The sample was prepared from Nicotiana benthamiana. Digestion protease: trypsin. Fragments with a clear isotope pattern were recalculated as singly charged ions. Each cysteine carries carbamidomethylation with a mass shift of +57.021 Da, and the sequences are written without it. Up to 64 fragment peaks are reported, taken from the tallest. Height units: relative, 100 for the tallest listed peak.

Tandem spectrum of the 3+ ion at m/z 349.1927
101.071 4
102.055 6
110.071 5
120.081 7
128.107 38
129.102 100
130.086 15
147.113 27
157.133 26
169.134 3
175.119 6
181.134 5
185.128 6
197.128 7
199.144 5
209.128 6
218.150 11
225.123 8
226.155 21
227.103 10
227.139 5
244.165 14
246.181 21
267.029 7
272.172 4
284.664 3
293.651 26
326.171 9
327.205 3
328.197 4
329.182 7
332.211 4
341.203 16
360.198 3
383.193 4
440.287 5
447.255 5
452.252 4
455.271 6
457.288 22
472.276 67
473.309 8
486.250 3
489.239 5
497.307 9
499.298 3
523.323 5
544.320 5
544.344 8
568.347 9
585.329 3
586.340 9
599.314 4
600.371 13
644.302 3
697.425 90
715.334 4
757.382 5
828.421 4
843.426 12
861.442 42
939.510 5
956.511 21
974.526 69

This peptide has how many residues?
9 residues in total.

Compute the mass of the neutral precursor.
M = (m/z − 1.00728) × 3 = 1044.556 Da.

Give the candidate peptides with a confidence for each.
* ALREETQAK - 98%

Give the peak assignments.
* 101.071 = immonium Q
* 102.055 = immonium E
* 129.102 = y_1-H2O
* 130.086 = y_1-NH3
* 147.113 = y_1
* 157.133 = a_2
* 185.128 = b_2
* 218.150 = y_2
* 328.197 = y_3-H2O
* 329.182 = y_3-NH3
* 447.255 = y_4
* 599.314 = b_5
* 828.421 = b_7
* 843.426 = y_7-H2O
* 861.442 = y_7
* 956.511 = y_8-H2O
* 974.526 = y_8